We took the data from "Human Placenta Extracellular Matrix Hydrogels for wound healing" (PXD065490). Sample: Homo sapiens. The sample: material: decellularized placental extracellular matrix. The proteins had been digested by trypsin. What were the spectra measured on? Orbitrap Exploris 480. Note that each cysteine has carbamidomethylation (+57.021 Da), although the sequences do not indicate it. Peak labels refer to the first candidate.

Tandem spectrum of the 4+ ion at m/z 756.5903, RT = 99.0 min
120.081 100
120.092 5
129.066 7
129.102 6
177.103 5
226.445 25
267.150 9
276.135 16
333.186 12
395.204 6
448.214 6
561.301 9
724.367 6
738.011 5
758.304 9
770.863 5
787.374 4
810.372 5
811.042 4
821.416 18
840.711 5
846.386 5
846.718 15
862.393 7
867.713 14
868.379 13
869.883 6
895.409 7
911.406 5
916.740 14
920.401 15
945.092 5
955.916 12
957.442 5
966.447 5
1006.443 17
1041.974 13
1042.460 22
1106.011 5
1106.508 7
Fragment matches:
* 333.186 = y3 +ASR
* 448.214 = y4 +D
* 561.301 = y5 +I
* 724.367 = y6 +Y
* 821.416 = y7 +P
* 869.883 = y14^2
* 920.401 = y15^2 +T
* 955.916 = y16^2 +A
* 1006.443 = y17^2 +T
* 1041.974 = y18^2 +A
* 1106.011 = y19^2 +K
* 810.372 = y21^3 +AM[Oxidation]
* 867.713 = y23^3 +GD
* 916.740 = y24^3 +F
* 129.066 = b2 +AG
* 276.135 = b3 +F
* 911.406 = y15-H2O^2
* 758.304 = b15-NH3^2
* 120.081 = immonium F
* 1106.508 = y19^2 13C
Interpretation: AGFFGDAM[Oxidation]KATATSCRPCPCPYIDASR
Certainty: 99%
Chemical formula: C127H195N37O41S4
Precursor mass error: +4.2 ppm
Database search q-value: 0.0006
Protein: Basement membrane-specific heparan sulfate proteoglycan core protein (HSPG2, P98160)
Protein positions: 797-823
Species: Homo sapiens
Precursor neutral mass: 3022.332 Da